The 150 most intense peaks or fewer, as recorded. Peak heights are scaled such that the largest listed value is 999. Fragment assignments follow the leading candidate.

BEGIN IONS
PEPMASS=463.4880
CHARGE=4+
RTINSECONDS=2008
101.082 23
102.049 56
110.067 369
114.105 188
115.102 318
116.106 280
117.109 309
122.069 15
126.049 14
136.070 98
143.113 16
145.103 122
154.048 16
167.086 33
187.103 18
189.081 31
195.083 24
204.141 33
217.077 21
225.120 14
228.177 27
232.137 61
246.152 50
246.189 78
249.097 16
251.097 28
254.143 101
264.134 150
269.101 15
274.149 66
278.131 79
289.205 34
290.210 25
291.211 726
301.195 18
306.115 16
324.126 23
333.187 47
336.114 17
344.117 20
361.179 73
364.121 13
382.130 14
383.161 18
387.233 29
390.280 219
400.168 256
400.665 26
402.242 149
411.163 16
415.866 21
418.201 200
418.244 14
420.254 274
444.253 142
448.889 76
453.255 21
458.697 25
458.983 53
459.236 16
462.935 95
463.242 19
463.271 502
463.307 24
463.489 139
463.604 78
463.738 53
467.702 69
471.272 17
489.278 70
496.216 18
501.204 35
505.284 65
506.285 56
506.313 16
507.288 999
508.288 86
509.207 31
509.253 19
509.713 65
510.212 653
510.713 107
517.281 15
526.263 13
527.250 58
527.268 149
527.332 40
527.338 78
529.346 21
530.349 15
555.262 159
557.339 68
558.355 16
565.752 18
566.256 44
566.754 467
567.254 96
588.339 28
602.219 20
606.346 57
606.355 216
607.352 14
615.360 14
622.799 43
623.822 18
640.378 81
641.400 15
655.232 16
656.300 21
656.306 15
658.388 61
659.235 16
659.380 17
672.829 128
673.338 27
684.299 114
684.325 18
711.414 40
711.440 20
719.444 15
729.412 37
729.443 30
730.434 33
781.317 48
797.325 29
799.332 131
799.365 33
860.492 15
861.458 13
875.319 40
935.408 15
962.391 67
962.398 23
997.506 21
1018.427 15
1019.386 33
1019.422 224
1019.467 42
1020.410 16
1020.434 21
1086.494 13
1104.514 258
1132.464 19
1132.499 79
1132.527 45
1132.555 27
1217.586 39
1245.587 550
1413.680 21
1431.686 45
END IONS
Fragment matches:
291.21 → y1 +K[+144.1021]
420.25 → y2 +E
507.29 → y3 +S
254.14 → y3^2
606.36 → y4 +V
719.44 → y5 +L
232.14 → b1 +[+144.1021]-S
361.18 → b2 +E
418.20 → b3 +G
555.26 → b4 +H
278.13 → b4^2
684.30 → b5 +E
799.33 → b6 +D
400.17 → b6^2
962.40 → b7 +Y
1019.42 → b8 +G
510.21 → b8^2
1132.50 → b9 +L
566.75 → b9^2
1245.59 → b10 +L
672.83 → b11^2 +V
1431.69 → b12 +S
402.24 → y2-18
489.28 → y3-18
588.34 → y4-18
781.32 → b6-18
501.20 → b8-18^2
1413.68 → b12-18
333.19 → a2
527.27 → a4
656.31 → a5
1217.59 → a10
458.98 → precursor-18^4
459.24 → precursor-17^4
463.49 → precursor^4
114.11 → reporter ion
115.10 → reporter ion
116.11 → reporter ion
117.11 → reporter ion
400.67 → b6^2+i
463.74 → precursor^4+i
508.29 → y3+i
510.71 → b8^2+i
567.25 → b9^2+i
1020.43 → b8+i
Interpretation: [+144.1021]-SEGHEDYGLLVSEK[+144.1021]
Probability: 99%
PTMs: an iTRAQ 4-plex tag on the N-terminus and an iTRAQ 4-plex tag on K14; Theoretical neutral mass: 1849.9301 Da; Precursor error: -3.9 ppm; Intensity explained: 62%; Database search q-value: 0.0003
Likely interfering peptide: [+144.1021]-ELGITAMHVK[+144.1021] (3+), giving b2 387.23, y2 390.28, b3 444.25, y3 527.34, b4 557.34, b5 658.39, y5 729.41

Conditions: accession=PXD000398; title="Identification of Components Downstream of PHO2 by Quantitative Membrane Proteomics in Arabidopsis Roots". Origin (species): Arabidopsis thaliana. The enzyme used for digestion was trypsin. Mass spectrometer: TripleTOF 5600.